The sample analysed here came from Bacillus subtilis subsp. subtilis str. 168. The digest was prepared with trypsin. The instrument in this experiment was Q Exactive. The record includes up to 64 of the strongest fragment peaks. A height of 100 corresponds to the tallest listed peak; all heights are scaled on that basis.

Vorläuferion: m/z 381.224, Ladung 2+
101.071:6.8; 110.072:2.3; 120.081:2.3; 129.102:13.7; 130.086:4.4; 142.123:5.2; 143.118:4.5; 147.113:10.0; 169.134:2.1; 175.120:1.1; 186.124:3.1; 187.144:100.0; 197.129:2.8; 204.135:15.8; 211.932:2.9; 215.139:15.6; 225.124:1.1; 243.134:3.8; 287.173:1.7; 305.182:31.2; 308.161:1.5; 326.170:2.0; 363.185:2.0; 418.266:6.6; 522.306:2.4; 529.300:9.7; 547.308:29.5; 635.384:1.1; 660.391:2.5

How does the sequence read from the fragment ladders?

Neutral mass 760.433 Da (precursor m/z 381.224, 2+).

Beginning at water plus a proton (19.018), read the y ions from the C-terminus:
y1 147.113: +128.095 = K
y2 204.135: +57.022 = G
y3 305.182: +101.047 = T
y4 418.266: +113.084 = L/I
y5 547.308: +129.042 = E
y6 660.391: +113.083 = L/I
Beyond the last y ion, up to the whole peptide (MH+): 101.05 = T

The peptide matched here is TIEITGK; its mass is calculated as 760.433 Da. The ladders do not distinguish L from I.

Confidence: confident
Peak annotations:
147.11 → y1+
204.14 → y2+
305.18 → y3+
418.27 → y4+
547.31 → y5+
660.39 → y6+
215.14 → b2+
129.10 → y1-H2O+
130.09 → y1-NH3+
186.12 → y2-H2O+
287.17 → y3-H2O+
529.30 → y5-H2O+
197.13 → b2-H2O+
326.17 → b3-H2O+
187.14 → a2+
225.12 → internal-IE-H2O
243.13 → internal-IE